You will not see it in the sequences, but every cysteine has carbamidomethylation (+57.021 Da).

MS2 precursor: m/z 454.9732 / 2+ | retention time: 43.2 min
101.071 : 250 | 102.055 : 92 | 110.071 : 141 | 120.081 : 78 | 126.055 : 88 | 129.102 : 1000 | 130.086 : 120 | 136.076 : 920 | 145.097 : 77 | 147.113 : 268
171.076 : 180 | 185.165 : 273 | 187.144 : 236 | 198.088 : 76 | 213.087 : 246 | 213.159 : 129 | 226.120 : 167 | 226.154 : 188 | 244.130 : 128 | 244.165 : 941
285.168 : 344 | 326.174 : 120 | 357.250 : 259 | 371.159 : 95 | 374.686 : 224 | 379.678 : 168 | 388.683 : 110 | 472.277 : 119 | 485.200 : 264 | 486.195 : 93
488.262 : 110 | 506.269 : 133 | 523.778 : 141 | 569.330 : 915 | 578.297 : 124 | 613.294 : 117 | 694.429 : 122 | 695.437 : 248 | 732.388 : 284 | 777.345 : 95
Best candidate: unknown
Observed mass: 907.932 Da

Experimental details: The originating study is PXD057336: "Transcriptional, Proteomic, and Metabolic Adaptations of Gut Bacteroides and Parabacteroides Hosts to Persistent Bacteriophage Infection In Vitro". Digest: trypsin. Fragmentation was carried out by HCD, with Orbitrap Exploris 480 as the instrument.